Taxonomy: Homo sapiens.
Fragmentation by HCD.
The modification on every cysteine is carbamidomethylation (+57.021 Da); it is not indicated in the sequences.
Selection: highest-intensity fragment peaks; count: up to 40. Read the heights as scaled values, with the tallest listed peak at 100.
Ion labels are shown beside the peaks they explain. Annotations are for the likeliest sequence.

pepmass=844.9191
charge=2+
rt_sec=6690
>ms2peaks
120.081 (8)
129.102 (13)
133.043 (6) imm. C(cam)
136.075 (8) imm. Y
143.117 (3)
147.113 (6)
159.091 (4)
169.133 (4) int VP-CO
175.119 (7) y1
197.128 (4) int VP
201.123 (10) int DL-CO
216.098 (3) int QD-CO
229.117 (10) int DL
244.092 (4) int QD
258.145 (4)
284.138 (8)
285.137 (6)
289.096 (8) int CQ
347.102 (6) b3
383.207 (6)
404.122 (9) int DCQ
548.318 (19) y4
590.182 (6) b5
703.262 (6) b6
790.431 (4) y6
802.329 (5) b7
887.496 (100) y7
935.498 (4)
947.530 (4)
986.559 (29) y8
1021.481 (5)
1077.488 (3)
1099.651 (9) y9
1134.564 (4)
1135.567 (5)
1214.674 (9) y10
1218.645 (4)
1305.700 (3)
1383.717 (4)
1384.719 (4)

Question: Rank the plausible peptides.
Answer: ADCQDLVPLEPYLR
Chance of being right: 99%

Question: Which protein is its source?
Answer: Mucin-2 (MUC2, Q02817), residues 235 to 248.